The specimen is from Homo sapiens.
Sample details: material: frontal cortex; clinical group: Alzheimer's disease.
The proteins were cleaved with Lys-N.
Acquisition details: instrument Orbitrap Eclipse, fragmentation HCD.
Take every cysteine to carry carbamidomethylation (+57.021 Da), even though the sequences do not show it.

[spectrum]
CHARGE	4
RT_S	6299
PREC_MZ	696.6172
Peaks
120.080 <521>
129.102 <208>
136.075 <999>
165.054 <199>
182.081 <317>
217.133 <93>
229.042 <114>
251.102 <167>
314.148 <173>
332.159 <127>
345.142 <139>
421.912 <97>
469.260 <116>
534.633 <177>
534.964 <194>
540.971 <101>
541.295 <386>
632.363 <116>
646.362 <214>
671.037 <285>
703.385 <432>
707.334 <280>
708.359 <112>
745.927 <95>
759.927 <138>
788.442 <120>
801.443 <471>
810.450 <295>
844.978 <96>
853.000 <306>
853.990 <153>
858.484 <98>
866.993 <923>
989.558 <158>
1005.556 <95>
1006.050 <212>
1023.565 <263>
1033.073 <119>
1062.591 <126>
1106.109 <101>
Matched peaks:
* 182.08 = y1 +Y
* 345.14 = y2 +Y
* 541.30 = b10^2
* 646.36 = b12^2 +PL
* 703.39 = b13^2 +N
* 469.26 = b13^3
* 759.93 = b14^2 +I
* 810.45 = b15^2 +T
* 866.99 = b16^2 +L
* 1106.11 = b20^2
* 801.44 = b15-H2O^2
* 858.48 = b16-NH3^2
* 1023.57 = b19-H2O^2
* 314.15 = PFS-H2O internal
* 332.16 = PFS internal
* 707.33 = PFSFID internal
* 120.08 = imm. F
* 136.08 = imm. Y
Leading candidate: KRAAAPDRTNPLNITLPFSFIDYY
Certainty: 90%
Modifications: none; Molecular formula: C129H195N33O36; Theoretical neutral mass: 2782.4442 Da; Mass error: -1.6 ppm; Backbone bonds with an ion: 9 of 23; Observed mass: 2782.440 Da; Stretches of unproven order: K1-N10, P11-L12, P17-F20, I21-D22